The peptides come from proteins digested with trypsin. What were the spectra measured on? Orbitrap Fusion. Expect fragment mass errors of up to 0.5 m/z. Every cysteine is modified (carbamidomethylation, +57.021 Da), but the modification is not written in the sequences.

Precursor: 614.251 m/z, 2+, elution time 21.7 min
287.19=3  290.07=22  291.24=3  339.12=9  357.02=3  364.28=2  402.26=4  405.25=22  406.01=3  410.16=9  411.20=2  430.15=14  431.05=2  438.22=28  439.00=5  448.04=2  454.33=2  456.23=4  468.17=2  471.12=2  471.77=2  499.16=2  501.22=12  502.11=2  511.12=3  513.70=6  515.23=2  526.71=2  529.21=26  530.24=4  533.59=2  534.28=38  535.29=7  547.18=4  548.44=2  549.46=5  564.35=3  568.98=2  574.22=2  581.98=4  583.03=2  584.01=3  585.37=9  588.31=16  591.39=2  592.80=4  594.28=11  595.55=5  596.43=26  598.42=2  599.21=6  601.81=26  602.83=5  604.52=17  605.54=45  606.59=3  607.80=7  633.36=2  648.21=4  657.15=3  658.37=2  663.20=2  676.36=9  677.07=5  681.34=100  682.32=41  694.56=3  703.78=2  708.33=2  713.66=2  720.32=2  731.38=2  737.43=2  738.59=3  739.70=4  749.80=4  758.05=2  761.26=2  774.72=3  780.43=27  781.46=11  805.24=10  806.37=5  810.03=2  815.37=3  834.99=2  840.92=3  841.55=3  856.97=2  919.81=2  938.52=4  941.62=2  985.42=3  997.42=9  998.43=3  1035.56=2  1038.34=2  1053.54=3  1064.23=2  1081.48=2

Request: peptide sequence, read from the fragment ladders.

Neutral precursor mass: 1226.487 Da, from m/z 614.251 at charge 2+.

y-ion ladder, read starting at the C-terminus, from H2O plus a proton (19.018):
y2 290.07: +271.05 = a gap that may be D + R (this step gives no order)
y3 405.25: +115.18 = D
y4 534.28: +129.03 = E
y5 681.34: +147.06 = F
y6 780.43: +99.09 = V
y8 997.42: +216.99 = a gap that may be C(+57.02) + G (this step gives no order)
From the final y ion to the full peptide (MH+): 230.07 = a gap that may be D + D, or E + T, or M + V (this step gives no order)

b series, read from the N-terminus, starting from a proton (1.007):
b ion 547.18: +546.17 = a stretch that the mass alone does not identify
b ion 938.52: +391.34 = a stretch that the mass alone does not identify
b ion 1053.54: +115.02 = D
From the end of the b ladder to the whole peptide (MH+, less water): 155.94 = R

Result: [230.07 Da][216.99 Da]VFEDDR, incomplete where a mass is shown.

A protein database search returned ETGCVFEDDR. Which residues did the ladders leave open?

230.07: ET, 230.090 by calculation
216.99: GC(+57.02), 217.052 by calculation
Calculated mass 1226.487 Da; observed 1226.487 Da.

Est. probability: 0.99
Fragment assignments: 681.34 is y5; 605.54 is prec-H2O++; 682.32 is y5 isotope; 534.28 is y4; 780.43 is y6; 529.21 is b5-H2O; 405.25 is y3; 290.07 is y2; 430.15 is b4-H2O; 781.46 is y6 isotope; 997.42 is y8; 676.36 is b6-H2O; 535.29 is y4 isotope; 938.52 is b8; 530.24 is b5-H2O isotope; 547.18 is b5; 998.43 is y8 isotope; 1053.54 is b9; 431.05 is b4-H2O isotope